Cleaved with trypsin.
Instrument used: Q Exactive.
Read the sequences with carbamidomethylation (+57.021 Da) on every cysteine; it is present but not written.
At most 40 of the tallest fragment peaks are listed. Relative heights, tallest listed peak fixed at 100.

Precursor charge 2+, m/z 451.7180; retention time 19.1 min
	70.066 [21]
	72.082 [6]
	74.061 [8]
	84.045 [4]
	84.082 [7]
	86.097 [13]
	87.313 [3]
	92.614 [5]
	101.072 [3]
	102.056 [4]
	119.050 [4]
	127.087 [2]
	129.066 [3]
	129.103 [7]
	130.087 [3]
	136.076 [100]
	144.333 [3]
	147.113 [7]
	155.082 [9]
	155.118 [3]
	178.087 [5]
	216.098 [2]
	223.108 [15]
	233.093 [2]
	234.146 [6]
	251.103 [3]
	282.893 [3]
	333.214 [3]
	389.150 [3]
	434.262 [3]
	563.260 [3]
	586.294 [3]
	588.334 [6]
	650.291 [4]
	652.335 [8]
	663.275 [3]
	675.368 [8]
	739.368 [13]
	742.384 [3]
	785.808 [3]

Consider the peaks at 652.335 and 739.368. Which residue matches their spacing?
The peaks are 87.033 apart, matching serine (S) with residue mass 87.032.

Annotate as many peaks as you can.
ion	m/z
y1 +K	147.113
y2 +S	234.146
y3 +V	333.214
y4 +T	434.262
y6 +AM[Oxidation]	652.335
y7 +S	739.368
b2 +YS	251.103
y1-H2O	129.103
y1-NH3	130.087
y6-CH4SO	588.334
y7-CH4SO	675.368
b2-H2O	233.093
a2	223.108
immonium V	72.082
immonium T	74.061
immonium K-NH3	84.082
immonium Y	136.076

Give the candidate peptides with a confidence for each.
YSAM[Oxidation]TVSK, firm

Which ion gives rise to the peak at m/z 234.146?
m/z 234.146 is due to y2, that is, the last 2 residues (SK), charge 1+.

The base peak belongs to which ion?
m/z 136.076 is due to immonium Y, that is, the immonium ion of tyrosine.

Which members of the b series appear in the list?
b2.